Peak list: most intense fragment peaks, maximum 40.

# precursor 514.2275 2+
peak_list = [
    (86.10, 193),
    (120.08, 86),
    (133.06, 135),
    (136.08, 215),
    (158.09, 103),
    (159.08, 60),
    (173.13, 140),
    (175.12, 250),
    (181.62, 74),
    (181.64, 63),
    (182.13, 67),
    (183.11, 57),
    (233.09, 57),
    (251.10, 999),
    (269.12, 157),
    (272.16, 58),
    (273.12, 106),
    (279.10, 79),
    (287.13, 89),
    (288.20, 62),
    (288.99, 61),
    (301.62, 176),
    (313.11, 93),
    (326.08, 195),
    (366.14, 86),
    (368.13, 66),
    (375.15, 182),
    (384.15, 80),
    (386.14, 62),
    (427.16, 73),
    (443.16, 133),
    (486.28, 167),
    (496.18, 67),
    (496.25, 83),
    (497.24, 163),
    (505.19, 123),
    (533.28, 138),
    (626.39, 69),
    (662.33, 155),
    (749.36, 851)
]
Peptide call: DYSENMLR (prob. 0.99)
Mods: none
Molecular formula: C42H66N12O16S
Calculated monoisotopic mass: 1026.4440 Da
Error: -3.5 ppm
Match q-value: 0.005
Precursor neutral mass: 1026.440 Da
Annotated peaks: 251.10 (a2+); 749.36 (y6+); 175.12 (y1+); 136.08 (imm(Y)); 86.10 (imm(L/I)); 662.33 (y5+); 533.28 (y4+); 158.09 (y1-NH3+); 279.10 (b2+); 288.20 (y2+)

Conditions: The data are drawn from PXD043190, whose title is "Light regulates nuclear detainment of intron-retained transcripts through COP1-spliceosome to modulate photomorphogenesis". Source organism: Arabidopsis thaliana. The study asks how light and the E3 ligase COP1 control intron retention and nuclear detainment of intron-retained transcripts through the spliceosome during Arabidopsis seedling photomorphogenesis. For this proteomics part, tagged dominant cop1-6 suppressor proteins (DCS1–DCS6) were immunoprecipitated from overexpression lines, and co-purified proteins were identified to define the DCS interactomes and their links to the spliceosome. The enzyme used for digestion was trypsin. Instrument: Orbitrap Fusion; fragmentation: HCD.